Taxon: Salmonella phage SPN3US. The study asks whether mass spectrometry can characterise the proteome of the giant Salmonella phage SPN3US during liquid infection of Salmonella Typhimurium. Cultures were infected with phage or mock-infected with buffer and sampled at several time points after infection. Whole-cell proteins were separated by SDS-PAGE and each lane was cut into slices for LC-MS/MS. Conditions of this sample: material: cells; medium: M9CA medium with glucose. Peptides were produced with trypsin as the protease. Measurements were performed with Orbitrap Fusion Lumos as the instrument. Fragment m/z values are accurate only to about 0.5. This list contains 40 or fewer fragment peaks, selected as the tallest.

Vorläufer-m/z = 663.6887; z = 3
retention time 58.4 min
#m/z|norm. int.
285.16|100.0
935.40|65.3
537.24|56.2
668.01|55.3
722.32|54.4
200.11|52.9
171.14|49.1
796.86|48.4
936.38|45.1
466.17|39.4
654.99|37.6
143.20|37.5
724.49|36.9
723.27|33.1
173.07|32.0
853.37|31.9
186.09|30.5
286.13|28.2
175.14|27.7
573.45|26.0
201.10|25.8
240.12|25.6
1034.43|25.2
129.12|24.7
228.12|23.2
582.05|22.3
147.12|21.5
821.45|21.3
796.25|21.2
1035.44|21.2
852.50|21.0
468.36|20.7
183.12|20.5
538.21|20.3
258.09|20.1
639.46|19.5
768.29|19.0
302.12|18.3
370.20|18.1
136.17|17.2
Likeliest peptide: VANLGSLGDQVNVK(cam)AGYAR (0.90)
Monoisotopic mass: 1988.0439 Da; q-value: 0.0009; Observed mass: 1988.044 Da
Matched peaks: b3 at 285.16, y8 at 935.40, y5 at 537.24, y12^2+ at 668.01, y6 at 722.32, b2 at 171.14, y15^2+ at 796.86, y8 isotope at 936.38, y4 at 466.17, a2 or b3^2+ at 143.20, y13^2+ at 724.49, y6 isotope at 723.27, y16^2+ at 853.37, y1 at 175.14, y9 at 1034.43, y2-H2O or b5^2+ at 228.12, y10^2+ at 582.05, y7 at 821.45, y9 isotope at 1035.44, y8^2+ at 468.36, y5 isotope at 538.21, y11^2+ at 639.46, y14^2+ at 768.29, a4 at 370.20, imm. Y at 136.17